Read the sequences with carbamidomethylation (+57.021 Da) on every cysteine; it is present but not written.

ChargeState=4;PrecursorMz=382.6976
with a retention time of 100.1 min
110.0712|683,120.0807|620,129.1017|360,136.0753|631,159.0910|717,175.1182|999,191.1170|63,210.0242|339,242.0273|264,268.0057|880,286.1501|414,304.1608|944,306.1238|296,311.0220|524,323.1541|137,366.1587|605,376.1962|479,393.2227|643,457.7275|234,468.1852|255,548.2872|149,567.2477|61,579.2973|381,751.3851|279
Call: KWLDAHYPNVER
ID confidence: good
PTMs: none; Theoretical neutral mass: 1526.7630 Da; Mass error: -1.1 ppm; Matched intensity: 49%; Bonds covered: 4 of 11; Order taken from the database: K1-H6, P8-V10
Fragment ions:
175.1182,y1
304.1608,y2
751.3851,b6
376.1962,b6++
457.7275,b7++
286.1501,y2-H2O
110.0712,imm(H)
136.0753,imm(Y)
159.0910,imm(W)

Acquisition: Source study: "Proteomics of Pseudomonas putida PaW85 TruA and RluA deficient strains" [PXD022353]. The sample was obtained from Pseudomonas putida KT2440. The sample: strain: PaW85 (KT2440 isogenic); material: whole cells; genotype: rluA deletion; medium: M9 glucose + casamino acids; time: mid-log phase. The protease here was trypsin. Measured on LTQ Orbitrap XL.